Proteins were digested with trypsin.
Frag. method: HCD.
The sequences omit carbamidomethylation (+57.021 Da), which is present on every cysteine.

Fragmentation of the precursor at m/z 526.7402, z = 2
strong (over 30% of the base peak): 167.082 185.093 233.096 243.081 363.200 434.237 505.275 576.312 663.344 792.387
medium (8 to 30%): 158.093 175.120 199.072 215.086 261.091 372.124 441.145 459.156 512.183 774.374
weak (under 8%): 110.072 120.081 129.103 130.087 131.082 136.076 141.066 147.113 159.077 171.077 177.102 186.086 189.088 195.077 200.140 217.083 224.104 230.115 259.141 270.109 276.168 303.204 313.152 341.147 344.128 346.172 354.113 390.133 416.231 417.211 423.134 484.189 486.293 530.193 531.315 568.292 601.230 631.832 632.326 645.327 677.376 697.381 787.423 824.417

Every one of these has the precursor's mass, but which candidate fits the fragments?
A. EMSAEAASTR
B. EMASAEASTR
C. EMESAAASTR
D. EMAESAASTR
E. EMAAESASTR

C (EMESAAASTR). The matched b and y ions number 7 for A, 6 for B, 10 for C, 7 for D and 6 for E.

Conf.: very high, 99%
Fragment matches: {"175.120": "y1", "276.168": "y2", "363.200": "y3", "434.237": "y4", "505.275": "y5", "576.312": "y6", "663.344": "y7", "792.387": "y8", "261.091": "b2", "390.133": "b3", "158.093": "y1-NH3", "259.141": "y2-NH3", "346.172": "y3-NH3", "416.231": "y4-H2O", "417.211": "y4-NH3", "645.327": "y7-H2O", "774.374": "y8-H2O", "243.081": "b2-H2O", "372.124": "b3-H2O", "459.156": "b4-H2O", "530.193": "b5-H2O", "601.230": "b6-H2O", "233.096": "a2", "131.082": "internal SA-CO", "141.066": "internal SA-H2O", "159.077": "internal SA", "171.077": "internal ST-H2O", "189.088": "internal ST", "199.072": "internal ES-H2O", "217.083": "internal ES", "230.115": "internal SAA"}